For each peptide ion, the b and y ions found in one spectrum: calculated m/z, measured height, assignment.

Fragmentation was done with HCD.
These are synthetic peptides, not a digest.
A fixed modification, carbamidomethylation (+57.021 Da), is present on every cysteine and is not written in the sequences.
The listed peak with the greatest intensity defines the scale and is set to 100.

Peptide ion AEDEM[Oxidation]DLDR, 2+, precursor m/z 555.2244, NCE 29
175.119	28	y1+
201.087	57	b2+
290.146	16	y2+
316.114	8	b3+
403.230	16	y3+
518.257	36	y4+
665.292	41	y5+
794.335	25	y6+
909.362	100	y7+

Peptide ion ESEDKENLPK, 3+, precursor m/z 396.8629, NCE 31
122.586	1	y2++
147.113	28	y1+
217.082	6	b2+
244.166	100	y2+
357.250	7	y3+
364.719	9	y6++
422.232	12	y7++
471.293	7	y4+
486.753	3	y8++
530.269	5	y9++
600.335	15	y5+
728.430	1	y6+
843.457	3	y7+

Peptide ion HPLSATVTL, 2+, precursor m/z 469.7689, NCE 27
132.102	77	y1+
233.150	100	y2+
235.119	26	b2+
304.164	4	b6++
404.222	12	b8++
506.272	9	b5+
607.320	47	b6+
706.388	76	b7+
807.436	30	b8+

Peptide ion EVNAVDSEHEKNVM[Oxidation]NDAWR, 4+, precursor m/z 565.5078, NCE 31
175.119	14	y1+
229.118	16	b2+
343.161	3	b3+
361.198	11	y2+
404.674	3	y6++
414.198	2	b4+
432.235	36	y3+
454.208	6	y7++
472.554	14	y11+++
511.230	1	y8++
515.569	2	y12+++
544.579	28	y13+++
547.262	16	y4+
575.277	7	y9++
582.922	100	y14+++
609.932	8	b16+++
615.944	86	y15+++
628.294	3	b6+
633.611	5	b17+++
639.623	41	y16+++
639.798	13	y10++
661.305	40	y5+
677.638	22	y17+++
708.328	36	y11++
772.849	6	y12++
808.341	26	y6+
816.365	23	y13++
856.881	2	b15++
873.879	64	y14++
907.409	7	y7+
914.394	3	b16++
923.413	28	y15++
958.931	5	y16++
1021.452	9	y8+
1149.547	3	y9+

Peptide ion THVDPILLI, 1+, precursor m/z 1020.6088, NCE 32
239.114	68	b2+
245.186	2	y2+
338.182	48	b3+
453.209	100	b4+
550.262	15	b5+
568.407	20	y5+
663.346	42	b6+
776.430	46	b7+
889.514	39	b8+

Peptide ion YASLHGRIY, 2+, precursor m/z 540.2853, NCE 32
182.081	5	y1+
235.108	39	b2+
295.165	2	y2+
322.140	29	b3+
323.177	65	y5++
379.719	15	y6++
393.206	14	b7++
423.235	40	y7++
449.748	11	b8++
451.266	4	y3+
458.754	44	y8++
508.288	69	y4+
572.283	5	b5+
645.347	100	y5+
758.431	19	y6+
785.405	3	b7+
845.463	63	y7+
898.489	2	b8+
916.500	16	y8+

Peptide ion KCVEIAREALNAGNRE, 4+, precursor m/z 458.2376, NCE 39
148.060	52	y1+
273.635	2	y5++
289.133	13	b2+
304.162	15	y2+
388.201	12	b3+
418.204	48	y3+
429.237	10	b7++
475.226	100	y4+
493.758	28	b8++
517.244	12	b4+
529.277	38	b9++
546.263	42	y5+
585.819	8	b10++
600.808	3	y11++
630.328	2	b5+
642.840	2	b11++
660.306	10	y6+
701.365	3	b6+
986.509	3	b8+
1057.546	5	b9+